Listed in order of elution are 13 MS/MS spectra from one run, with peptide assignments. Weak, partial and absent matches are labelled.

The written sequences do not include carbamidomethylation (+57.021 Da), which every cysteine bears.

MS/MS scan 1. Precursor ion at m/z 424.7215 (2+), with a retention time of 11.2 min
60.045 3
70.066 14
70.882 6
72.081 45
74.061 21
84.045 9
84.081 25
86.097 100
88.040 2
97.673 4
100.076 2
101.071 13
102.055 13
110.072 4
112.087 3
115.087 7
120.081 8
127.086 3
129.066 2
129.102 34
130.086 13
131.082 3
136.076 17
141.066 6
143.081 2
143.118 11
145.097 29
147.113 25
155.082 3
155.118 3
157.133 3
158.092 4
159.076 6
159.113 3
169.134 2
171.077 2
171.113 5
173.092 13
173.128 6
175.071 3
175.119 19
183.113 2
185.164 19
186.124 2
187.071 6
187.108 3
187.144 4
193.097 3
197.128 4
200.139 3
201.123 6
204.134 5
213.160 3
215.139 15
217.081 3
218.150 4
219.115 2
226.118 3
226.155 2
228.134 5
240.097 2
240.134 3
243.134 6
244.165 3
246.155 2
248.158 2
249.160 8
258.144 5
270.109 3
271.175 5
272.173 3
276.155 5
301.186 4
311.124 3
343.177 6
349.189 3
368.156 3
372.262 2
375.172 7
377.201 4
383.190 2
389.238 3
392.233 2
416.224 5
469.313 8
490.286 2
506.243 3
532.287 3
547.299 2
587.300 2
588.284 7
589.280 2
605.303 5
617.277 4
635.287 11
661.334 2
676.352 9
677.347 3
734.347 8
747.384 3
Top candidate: TAN[Deamidated]ATLEK [0.85]
Marked peaks:
- L/I immonium, 86.097
- y1-H2O, 129.102
- a2, 145.097
- K-NH3 immonium, 84.081
- y1, 147.113
- a1, 74.061
- E immonium, 102.055
- b2, 173.092
- y1-NH3, 130.086
- E-H2O immonium, 84.045
- y6, 676.352
- y2, 276.155
- y2-H2O, 258.144
- b2-H2O, 155.082
- b3-H2O, 270.109
- y3, 389.238
- y7, 747.384
- y4, 490.286

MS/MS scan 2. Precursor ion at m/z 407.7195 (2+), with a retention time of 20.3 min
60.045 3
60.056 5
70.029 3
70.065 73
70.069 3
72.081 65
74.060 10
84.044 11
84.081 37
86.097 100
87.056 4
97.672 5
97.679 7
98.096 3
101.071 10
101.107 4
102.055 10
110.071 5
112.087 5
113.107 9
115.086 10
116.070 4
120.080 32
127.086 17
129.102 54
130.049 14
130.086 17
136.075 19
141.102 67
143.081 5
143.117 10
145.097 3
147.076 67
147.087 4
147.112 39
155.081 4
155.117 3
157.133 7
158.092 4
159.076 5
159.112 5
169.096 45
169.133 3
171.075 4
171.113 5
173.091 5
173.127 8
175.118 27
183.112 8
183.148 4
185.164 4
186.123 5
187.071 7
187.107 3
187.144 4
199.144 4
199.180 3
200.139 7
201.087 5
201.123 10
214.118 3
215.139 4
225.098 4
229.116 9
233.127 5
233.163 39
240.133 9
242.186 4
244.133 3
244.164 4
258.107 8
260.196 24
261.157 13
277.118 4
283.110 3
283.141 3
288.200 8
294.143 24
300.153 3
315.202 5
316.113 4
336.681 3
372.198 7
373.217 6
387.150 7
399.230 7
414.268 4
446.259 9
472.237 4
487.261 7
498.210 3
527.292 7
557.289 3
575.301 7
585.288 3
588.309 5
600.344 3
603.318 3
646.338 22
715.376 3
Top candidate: [Delta:H(2)C(2)]-AAAEGELK [0.85]
Marked peaks:
- L/I immonium, 86.097
- a1, 70.065
- a2, 141.102
- y1-H2O, 129.102
- b2, 169.096
- y1, 147.112
- K-NH3 immonium, 84.081
- y2, 260.196
- y6, 646.338
- y1-NH3, 130.086
- E-H2O immonium, 84.044
- E immonium, 102.055
- y4, 446.259
- b3, 240.133
- internal AEG, 258.107
- y5, 575.301
- internal AEGE, 387.150
- y2-H2O, 242.186
- internal EGE, 316.113
- K immonium, 101.107
- internal GEL, 300.153
- y5-H2O, 557.289

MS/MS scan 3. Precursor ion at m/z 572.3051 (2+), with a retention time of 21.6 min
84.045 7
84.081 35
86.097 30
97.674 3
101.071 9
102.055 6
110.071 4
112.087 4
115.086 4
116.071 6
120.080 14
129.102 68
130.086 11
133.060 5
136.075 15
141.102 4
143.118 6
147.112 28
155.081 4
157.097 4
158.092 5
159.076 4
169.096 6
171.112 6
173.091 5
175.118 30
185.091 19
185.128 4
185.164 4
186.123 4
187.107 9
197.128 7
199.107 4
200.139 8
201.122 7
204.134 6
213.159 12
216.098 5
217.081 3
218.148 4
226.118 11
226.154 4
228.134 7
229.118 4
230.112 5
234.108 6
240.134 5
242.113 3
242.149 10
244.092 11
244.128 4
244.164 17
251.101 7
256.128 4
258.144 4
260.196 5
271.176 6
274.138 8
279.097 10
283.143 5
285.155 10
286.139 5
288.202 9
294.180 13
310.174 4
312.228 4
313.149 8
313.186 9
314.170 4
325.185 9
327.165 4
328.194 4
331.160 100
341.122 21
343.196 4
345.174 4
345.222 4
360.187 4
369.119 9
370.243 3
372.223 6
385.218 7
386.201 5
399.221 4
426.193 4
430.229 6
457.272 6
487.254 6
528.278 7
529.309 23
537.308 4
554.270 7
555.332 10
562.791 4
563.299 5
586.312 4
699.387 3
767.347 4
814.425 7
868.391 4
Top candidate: EAKDLVDGAPK as its M+1 isotope [0.50] / EAKDIVDGAPK as its M+1 isotope [0.10]
Marked peaks (best match):
- y1-H2O, 129.102
- K-NH3 immonium, 84.081
- L/I immonium, 86.097
- y1, 147.112
- y2, 244.164
- y1-NH3, 130.086
- y8, 814.425
- E-H2O immonium, 84.045
- y5, 487.254
- y4, 372.223
- a1, 102.055
- b7++, 386.201
- a2, 173.091
- p-NH3++, 563.299
- y2-H2O, 226.154
- b4-H2O, 426.193
- y5++, 244.128
- y6, 586.312
- p-H2O++, 562.791

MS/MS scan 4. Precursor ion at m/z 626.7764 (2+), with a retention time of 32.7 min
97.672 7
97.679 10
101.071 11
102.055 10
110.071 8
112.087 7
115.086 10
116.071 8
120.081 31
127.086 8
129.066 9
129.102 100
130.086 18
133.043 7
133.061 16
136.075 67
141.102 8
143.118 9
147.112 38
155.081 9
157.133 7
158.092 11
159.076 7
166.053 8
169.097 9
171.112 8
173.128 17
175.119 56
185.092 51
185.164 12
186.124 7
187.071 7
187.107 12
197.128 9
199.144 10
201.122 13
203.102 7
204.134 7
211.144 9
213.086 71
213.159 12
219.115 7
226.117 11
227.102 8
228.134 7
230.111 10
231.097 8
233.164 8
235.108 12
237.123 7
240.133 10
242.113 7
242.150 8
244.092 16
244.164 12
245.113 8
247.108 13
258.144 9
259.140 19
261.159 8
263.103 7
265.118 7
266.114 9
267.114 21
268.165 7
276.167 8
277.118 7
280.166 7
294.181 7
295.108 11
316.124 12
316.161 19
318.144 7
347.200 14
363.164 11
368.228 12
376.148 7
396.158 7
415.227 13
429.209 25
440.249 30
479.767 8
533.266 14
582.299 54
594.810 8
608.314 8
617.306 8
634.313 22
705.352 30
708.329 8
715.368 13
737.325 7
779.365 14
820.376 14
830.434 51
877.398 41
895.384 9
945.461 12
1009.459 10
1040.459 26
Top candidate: [Delta:H(2)C(2)]-ADYGDATADATR [0.85]
Marked peaks:
- b2, 213.086
- Y immonium, 136.075
- y1, 175.119
- a2, 185.092
- y9, 877.398
- y7, 705.352
- y10, 1040.459
- y6, 634.313
- y2-NH3, 259.140
- internal GDA, 244.092
- y5, 533.266
- y3, 347.200
- y8, 820.376
- y1-NH3, 158.092
- y2, 276.167
- R-NH3 immonium, 112.087
- b3, 376.148

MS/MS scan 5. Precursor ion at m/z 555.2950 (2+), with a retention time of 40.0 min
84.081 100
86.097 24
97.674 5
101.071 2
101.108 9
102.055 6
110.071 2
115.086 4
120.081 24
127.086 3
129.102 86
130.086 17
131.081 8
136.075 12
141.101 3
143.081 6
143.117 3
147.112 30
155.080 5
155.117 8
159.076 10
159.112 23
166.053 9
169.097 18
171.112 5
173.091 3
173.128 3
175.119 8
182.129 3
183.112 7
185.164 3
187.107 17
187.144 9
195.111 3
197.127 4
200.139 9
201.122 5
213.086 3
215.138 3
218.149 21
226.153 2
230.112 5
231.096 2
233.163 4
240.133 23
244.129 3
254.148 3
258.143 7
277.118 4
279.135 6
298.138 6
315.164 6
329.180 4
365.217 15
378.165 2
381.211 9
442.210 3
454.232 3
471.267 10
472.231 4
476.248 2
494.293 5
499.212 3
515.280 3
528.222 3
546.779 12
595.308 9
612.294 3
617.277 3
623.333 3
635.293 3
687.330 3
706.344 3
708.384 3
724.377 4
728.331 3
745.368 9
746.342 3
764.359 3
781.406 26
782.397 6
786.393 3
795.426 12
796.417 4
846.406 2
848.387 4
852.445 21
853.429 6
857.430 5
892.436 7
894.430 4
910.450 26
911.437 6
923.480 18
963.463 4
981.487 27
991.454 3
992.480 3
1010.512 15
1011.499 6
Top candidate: KQ[Deamidated]ASVYDVAK [0.99]
Marked peaks:
- K-NH3 immonium, 84.081
- y1-H2O, 129.102
- y1, 147.112
- y9, 981.487
- y7, 781.406
- b2-H2O, 240.133
- y2, 218.149
- y8, 852.445
- y1-NH3, 130.086
- Y immonium, 136.075
- p-NH3++, 546.779
- y2-H2O, 200.139
- y5, 595.308
- a1, 101.108
- b8, 892.436
- b2, 258.143
- y2-NH3, 201.122
- b9, 963.463
- b3, 329.180
- b5, 515.280
- internal VYD, 378.165

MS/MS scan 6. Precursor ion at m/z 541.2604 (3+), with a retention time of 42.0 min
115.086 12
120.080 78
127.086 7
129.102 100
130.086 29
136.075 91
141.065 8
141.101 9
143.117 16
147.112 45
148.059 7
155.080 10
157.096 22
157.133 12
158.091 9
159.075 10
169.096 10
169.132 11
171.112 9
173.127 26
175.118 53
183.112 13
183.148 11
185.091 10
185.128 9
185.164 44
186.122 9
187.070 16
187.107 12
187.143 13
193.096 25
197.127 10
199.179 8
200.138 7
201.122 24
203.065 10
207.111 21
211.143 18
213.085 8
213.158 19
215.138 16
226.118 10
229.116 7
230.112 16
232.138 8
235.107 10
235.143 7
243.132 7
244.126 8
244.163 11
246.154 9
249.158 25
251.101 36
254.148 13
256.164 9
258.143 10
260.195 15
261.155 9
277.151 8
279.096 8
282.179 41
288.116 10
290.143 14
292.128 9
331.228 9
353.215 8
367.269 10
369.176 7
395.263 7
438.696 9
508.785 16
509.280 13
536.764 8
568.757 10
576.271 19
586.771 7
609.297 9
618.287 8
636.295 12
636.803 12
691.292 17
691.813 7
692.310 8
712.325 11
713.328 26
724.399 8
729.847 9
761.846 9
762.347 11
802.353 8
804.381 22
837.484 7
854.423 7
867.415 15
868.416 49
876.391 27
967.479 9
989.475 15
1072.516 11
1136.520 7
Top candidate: VGETVM[Oxidation]IYHSQAN[Deamidated]R [0.95]
Marked peaks:
- a2, 129.102
- Y immonium, 136.075
- y1, 175.118
- y7, 876.391
- y6, 713.328
- b2, 157.096
- y5, 576.271
- y8, 989.475
- y2, 290.143
- y13++ isotope, 762.347
- y9-CH4SO, 1072.516
- y9++, 568.757
- a3, 258.143
- internal GET, 288.116
- y13++, 761.846
- y1-NH3, 158.091
- y7++, 438.696
- y13-CH4SO++, 729.847
- y10++, 618.287
- b4-H2O, 369.176

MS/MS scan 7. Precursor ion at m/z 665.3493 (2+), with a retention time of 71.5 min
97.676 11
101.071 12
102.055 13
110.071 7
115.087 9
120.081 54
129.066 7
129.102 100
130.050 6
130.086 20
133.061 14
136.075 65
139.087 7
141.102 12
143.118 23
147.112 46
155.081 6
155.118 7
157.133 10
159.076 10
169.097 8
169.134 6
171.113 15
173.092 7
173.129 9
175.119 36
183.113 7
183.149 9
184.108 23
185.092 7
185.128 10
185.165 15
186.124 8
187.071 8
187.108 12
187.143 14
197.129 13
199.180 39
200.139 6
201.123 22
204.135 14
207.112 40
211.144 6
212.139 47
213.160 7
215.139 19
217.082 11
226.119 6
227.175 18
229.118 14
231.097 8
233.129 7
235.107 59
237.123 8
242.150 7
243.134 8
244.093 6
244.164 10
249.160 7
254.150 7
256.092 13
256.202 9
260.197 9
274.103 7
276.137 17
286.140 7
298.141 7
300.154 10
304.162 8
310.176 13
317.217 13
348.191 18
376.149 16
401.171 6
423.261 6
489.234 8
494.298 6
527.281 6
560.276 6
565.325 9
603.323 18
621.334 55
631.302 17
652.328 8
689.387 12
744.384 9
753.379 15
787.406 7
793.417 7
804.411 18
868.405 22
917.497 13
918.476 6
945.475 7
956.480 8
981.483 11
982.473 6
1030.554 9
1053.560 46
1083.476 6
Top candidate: M[Oxidation]KPYDIAALYK as its M+1 isotope [0.80]
Marked peaks:
- y1-H2O, 129.102
- Y immonium, 136.075
- b2-CH4SO, 212.139
- y1, 147.112
- y9, 1053.560
- y1-NH3, 130.086
- b2, 276.137
- y2, 310.176
- y5, 565.325
- y4, 494.298
- y9++, 527.281
- y3, 423.261

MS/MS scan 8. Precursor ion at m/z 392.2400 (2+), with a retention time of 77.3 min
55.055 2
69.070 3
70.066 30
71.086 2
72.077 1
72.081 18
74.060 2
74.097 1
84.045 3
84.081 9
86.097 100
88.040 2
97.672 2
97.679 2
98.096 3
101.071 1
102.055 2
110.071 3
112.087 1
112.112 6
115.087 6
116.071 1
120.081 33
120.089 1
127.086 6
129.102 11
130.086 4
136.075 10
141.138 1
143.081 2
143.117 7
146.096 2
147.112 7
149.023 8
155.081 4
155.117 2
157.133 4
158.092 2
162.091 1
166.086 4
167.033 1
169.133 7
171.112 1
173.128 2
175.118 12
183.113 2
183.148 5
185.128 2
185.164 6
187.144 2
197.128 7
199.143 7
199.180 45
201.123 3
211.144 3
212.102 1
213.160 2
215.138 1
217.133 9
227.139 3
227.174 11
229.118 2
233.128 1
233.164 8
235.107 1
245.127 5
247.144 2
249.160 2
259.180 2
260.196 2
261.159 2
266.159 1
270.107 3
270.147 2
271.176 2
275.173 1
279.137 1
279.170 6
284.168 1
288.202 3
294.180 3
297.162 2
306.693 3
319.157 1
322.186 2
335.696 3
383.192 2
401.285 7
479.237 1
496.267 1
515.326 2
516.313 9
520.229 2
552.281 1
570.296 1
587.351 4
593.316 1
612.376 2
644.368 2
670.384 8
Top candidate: [Delta:H(2)C(2)]-IGADLLR [0.45] / IGPDIIR [0.25]
Marked peaks (best match):
- L/I immonium, 86.097
- y1, 175.118
- y4, 516.313
- b2, 197.128
- a2, 169.133
- y3, 401.285
- a1, 112.112
- y5, 587.351
- y5++, 294.180
- y2, 288.202
- b4, 383.192
- y6, 644.368
- D immonium, 88.040
- y2-NH3, 271.176
- y1-NH3, 158.092
- R-NH3 immonium, 112.087

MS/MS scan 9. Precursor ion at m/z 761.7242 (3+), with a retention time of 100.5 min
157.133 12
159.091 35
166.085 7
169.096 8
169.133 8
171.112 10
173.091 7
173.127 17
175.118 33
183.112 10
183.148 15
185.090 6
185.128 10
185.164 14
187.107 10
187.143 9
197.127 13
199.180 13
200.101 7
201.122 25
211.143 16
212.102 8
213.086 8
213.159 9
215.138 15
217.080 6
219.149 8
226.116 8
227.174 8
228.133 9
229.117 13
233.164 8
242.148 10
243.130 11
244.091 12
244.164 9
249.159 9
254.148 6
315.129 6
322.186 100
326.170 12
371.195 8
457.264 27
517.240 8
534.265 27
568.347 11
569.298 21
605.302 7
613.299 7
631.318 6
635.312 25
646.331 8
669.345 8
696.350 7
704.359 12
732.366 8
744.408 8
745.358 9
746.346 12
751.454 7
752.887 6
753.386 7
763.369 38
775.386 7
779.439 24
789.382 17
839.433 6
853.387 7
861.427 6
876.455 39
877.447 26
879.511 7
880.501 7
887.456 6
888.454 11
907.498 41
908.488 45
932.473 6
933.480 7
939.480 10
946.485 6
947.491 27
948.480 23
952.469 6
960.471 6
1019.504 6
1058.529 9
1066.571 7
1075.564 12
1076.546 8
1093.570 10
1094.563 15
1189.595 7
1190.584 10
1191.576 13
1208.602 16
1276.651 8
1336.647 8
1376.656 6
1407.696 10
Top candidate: VDRPTPLQWN[Deamidated]QAIQTPDFR [0.75] / VDRPTPLQ[Deamidated]WNQAIQTPDFR [0.20]
Marked peaks (best match):
- y2, 322.186
- b8, 907.498
- y7, 876.455
- y6, 763.369
- W immonium, 159.091
- y1, 175.118
- y4, 534.265
- y8, 947.491
- y5, 635.312
- b7, 779.439
- b5, 569.298
- internal PL, 211.143
- b10, 1208.602
- internal PL-CO, 183.148
- b10-NH3, 1191.576
- internal AI-CO, 157.133
- b12++, 704.359
- internal N[Deamidated]Q, 244.091
- y6-NH3, 746.346
- b9, 1093.570
- b12, 1407.696
- y10, 1190.584
- internal LQ, 242.148
- a2, 187.107
- internal AI, 185.128
- y6-H2O, 745.358
- y9-NH3, 1058.529
- b9-NH3, 1076.546
- b4-NH3++, 226.116
- internal PD, 213.086
- b11, 1336.647
- y4-NH3, 517.240
- internal QA, 200.101
- internal N[Deamidated]QA, 315.129
- y11, 1376.656
- internal PD-CO, 185.090

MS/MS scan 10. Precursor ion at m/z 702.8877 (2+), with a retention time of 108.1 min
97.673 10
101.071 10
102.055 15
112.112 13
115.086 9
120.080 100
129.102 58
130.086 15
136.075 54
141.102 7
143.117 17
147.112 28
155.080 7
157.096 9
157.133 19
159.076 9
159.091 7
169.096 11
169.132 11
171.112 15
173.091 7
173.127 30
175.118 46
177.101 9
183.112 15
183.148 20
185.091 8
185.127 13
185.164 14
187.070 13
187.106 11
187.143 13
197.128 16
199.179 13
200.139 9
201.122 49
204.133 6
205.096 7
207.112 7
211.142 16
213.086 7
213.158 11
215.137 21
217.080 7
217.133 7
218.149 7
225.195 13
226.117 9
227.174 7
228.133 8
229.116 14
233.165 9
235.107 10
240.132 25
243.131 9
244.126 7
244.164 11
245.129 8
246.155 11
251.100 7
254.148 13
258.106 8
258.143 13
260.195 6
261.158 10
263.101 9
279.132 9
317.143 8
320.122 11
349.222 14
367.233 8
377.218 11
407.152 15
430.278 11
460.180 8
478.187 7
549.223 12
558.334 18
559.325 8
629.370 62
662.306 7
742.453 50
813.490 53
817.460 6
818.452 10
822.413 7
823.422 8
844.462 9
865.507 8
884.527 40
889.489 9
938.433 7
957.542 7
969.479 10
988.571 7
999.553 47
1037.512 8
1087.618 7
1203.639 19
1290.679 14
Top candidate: ISGFDAAIAQALAR as its M+1 isotope [0.99]
Marked peaks:
- F immonium, 120.080
- y6, 629.370
- y8, 813.490
- y7, 742.453
- b2, 201.122
- y10, 999.553
- y1, 175.118
- y9, 884.527
- a2, 173.127
- b3-H2O, 240.132
- y12, 1203.639
- y5, 558.334
- b2-H2O, 183.112
- internal SGFD, 407.152
- y13, 1290.679
- b3, 258.143
- y2, 246.155
- internal GFD, 320.122
- y4, 430.278
- Q immonium, 101.071
- internal DAA, 258.106
- b7, 662.306

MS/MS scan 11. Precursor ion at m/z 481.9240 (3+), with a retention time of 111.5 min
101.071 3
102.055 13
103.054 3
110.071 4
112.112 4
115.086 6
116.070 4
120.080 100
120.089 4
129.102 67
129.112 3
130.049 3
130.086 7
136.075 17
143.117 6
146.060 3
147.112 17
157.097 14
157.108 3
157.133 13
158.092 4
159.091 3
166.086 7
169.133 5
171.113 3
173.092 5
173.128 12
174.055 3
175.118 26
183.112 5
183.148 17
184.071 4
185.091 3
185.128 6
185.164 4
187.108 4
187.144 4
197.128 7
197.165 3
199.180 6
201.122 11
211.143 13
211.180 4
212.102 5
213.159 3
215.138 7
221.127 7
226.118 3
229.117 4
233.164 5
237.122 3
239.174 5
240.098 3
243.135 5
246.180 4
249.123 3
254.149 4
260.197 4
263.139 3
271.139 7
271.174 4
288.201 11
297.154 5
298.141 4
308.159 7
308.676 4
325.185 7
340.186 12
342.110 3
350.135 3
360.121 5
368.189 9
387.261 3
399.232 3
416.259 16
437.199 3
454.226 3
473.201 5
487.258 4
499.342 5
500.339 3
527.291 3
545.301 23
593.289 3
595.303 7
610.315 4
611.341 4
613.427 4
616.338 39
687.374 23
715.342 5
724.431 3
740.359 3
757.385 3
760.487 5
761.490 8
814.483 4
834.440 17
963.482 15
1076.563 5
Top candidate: GVNPLEFAAEQLR [0.99]
Marked peaks:
- F immonium, 120.080
- a2, 129.102
- y5, 616.338
- y1, 175.118
- y4, 545.301
- y6, 687.374
- y7, 834.440
- internal PL-CO, 183.148
- y3, 416.259
- y8, 963.482
- b2, 157.097
- internal PL, 211.143
- E immonium, 102.055
- internal PLE, 340.186
- y2, 288.201
- b4, 368.189
- b3, 271.139
- internal NPL, 325.185
- internal LE-CO, 215.138
- internal LE, 243.135
- internal NP, 212.102
- y9, 1076.563
- b6, 610.315
- y2-NH3, 271.174
- y1-NH3, 158.092
- y5++, 308.676
- b6-NH3, 593.289
- R immonium, 129.112
- Q immonium, 101.071
- y3-NH3, 399.232
- b7-NH3, 740.359
- internal NPLE, 454.226
- y4-H2O, 527.291
- b7, 757.385
- y1-H2O, 157.108

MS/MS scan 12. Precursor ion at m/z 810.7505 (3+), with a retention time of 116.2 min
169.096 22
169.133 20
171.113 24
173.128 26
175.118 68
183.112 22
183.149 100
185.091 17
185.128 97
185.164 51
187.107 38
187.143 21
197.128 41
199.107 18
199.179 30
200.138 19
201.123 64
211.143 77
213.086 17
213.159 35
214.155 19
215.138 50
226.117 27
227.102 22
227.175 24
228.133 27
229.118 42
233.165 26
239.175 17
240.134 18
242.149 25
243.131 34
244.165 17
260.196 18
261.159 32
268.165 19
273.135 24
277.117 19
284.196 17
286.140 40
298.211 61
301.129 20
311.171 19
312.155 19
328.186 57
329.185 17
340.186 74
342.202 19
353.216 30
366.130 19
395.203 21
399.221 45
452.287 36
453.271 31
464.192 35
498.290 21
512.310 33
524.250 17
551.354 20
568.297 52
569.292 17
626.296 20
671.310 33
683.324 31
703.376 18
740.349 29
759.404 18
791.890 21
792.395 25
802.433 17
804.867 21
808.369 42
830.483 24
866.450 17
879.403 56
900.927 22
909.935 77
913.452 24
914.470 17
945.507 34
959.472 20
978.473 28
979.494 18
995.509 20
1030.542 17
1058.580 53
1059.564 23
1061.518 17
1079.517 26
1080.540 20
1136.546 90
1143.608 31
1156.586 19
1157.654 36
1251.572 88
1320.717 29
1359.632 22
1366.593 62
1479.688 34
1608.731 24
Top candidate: ALIVDVPIELDN[Deamidated]GTVAHFEGYR as its M+1 isotope [0.90]
Marked peaks:
- b2, 185.128
- y10, 1136.546
- y11, 1251.572
- y16++, 909.935
- internal PIE, 340.186
- y1, 175.118
- y12, 1366.593
- b3, 298.211
- internal IVD, 328.186
- y7, 879.403
- internal PIELD, 568.297
- y6, 808.369
- y13, 1479.688
- y5, 671.310
- b5, 512.310
- internal PIELDN[Deamidated], 683.324
- internal PIEL, 453.271
- y13++, 740.349
- y8, 978.473
- y9, 1079.517
- y14, 1608.731
- y16-H2O++, 900.927
- y14++, 804.867
- y3, 395.203
- y11++, 626.296
- y17++, 959.472
- internal DVP, 312.155
- y4, 524.250
- y9-H2O, 1061.518

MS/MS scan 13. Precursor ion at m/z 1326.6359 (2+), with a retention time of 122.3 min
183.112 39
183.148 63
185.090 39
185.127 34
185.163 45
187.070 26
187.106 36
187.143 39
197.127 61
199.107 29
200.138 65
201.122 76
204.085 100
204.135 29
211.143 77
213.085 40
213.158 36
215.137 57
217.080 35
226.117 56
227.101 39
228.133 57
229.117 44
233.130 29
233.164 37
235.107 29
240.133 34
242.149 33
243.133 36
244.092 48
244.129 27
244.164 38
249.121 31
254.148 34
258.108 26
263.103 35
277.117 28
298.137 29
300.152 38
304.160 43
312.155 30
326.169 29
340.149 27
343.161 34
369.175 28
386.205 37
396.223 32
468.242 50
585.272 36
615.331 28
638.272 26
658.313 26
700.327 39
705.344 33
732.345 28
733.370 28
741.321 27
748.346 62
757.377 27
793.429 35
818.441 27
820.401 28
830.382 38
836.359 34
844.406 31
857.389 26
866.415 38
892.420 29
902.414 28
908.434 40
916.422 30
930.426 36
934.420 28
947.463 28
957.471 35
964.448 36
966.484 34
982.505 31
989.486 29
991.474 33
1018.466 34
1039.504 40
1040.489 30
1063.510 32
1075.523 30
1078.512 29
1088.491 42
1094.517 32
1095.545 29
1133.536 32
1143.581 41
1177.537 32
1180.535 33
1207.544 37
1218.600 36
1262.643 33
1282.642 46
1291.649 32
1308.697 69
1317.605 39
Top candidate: GLDIDAFSRERMNATLEELEGER as its M+1 isotope [0.45] / GLDIDAFSRERMN[Deamidated]ATLEELEGER [0.15]
Marked peaks (best match):
- y2, 304.160
- y15-NH3++, 908.434
- p-NH3++, 1317.605
- y14-NH3++, 830.382
- b9-H2O, 957.471
- y9, 1075.523
- b7, 732.345

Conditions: The proteins had been digested by trypsin. Instrument: Q Exactive Plus, HCD.